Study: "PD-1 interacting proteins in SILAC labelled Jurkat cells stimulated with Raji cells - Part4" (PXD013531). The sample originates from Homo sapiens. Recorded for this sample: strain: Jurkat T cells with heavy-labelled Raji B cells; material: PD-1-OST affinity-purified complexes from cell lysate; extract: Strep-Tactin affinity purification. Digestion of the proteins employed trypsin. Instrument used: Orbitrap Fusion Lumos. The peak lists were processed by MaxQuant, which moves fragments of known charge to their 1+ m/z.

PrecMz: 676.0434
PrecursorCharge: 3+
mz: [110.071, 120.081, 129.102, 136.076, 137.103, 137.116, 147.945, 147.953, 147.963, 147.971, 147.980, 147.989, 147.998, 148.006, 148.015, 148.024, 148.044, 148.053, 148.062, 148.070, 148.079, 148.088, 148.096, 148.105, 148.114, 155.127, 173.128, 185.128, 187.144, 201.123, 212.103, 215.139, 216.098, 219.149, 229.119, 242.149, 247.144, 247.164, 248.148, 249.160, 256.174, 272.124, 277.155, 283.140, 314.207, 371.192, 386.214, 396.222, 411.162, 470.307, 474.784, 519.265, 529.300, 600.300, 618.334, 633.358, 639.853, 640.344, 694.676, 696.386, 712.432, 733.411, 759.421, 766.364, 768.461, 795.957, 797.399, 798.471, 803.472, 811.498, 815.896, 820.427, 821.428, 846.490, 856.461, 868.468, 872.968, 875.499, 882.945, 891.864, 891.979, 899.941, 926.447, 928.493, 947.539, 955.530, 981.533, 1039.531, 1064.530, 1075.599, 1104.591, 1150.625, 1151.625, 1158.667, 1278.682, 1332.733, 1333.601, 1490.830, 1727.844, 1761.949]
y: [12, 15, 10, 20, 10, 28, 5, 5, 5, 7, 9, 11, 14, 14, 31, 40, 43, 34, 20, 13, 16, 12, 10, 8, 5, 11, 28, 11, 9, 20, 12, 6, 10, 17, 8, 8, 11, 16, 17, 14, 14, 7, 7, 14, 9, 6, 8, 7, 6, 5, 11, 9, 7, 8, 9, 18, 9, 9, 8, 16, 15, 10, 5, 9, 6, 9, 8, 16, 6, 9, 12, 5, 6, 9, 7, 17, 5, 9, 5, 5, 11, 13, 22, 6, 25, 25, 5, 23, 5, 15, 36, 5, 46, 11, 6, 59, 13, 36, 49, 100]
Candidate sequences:
* QK[+8.0142]GDVVLQSDHVIETLTK[+8.0142] - 99%
Calculated mass: 2025.1077 Da
Precursor error: +0.3 ppm
Bonds covered: 12 of 17
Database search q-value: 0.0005
Protein's organism: Homo sapiens
Observed mass: 2025.108 Da
Order not shown by the fragments: G3-V5, S9-D10, I13-E14, T15-L16
Annotated peaks: 155.127 (y1) | 256.174 (y2) | 470.307 (y4) | 712.432 (y6) | 811.498 (y7) | 474.784 (y8(2+)) | 1150.625 (y10) | 1278.682 (y11) | 696.386 (y12(2+)) | 1490.830 (y13) | 1761.949 (y16) | 633.358 (y17(3+)) | 137.116 (y1-H2O) | 872.968 (y16-NH3(2+)) | 247.164 (b2-H2O) | 248.148 (b2-NH3) | 519.265 (b5-NH3) | 618.334 (b6-NH3) | 820.427 (b15-H2O(2+)) | 272.124 (internal GDV) | 371.192 (internal GDVV) | 110.071 (imm(H))